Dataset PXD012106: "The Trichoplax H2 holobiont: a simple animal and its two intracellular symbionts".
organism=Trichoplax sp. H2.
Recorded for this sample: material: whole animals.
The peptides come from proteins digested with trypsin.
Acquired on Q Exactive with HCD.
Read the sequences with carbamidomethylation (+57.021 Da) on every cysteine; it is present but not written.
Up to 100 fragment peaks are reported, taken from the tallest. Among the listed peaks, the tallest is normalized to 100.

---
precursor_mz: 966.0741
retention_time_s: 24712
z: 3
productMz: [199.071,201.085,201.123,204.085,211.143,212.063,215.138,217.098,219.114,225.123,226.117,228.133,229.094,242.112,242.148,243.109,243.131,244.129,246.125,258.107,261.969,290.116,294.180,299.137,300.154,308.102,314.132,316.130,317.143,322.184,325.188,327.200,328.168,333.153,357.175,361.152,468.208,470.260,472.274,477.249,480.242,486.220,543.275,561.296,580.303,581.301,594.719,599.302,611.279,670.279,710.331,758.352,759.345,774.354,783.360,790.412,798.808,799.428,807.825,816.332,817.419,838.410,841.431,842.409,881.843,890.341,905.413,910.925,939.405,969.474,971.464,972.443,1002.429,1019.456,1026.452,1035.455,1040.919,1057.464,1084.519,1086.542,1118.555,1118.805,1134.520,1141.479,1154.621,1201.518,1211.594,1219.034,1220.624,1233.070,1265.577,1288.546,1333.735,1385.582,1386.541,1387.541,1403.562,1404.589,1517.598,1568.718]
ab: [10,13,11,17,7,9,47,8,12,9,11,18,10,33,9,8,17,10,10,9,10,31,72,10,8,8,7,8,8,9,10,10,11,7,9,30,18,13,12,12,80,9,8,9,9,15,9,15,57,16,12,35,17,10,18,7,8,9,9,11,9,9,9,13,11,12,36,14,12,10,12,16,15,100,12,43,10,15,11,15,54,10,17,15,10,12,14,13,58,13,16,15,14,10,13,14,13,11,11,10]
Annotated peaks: 294.180: y2 | 480.242: y4 | 611.279: y5 | 758.352: y6 | 905.413: y7 | 1019.456: y8 | 1118.555: y9 | 1265.577: y10 | 317.143: b4 | 670.279: b7 | 783.360: b8 | 1026.452: b11 | 1141.479: b12 | 1288.546: b13 | 1403.562: b14 | 1517.598: b15 | 816.332: b16++ | 1002.429: y8-NH3 | 242.112: b3-H2O | 299.137: b4-H2O | 1385.582: b14-H2O | 807.825: b16-NH3++ | 228.133: int(LGG) | 357.175: int(LGGE) | 361.152: int(NM[+15.9949]V)
Peptide: STAGDTHLGGEDFDNNM[+15.9949]VNFFMGEFK (98%)
Chemical formula: C125H178N32O44S2
Precursor mass error: -3.8 ppm
Share of listed intensity explained: 42%
Bond coverage: 16 of 25
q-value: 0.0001
Neutral mass: 2895.200 Da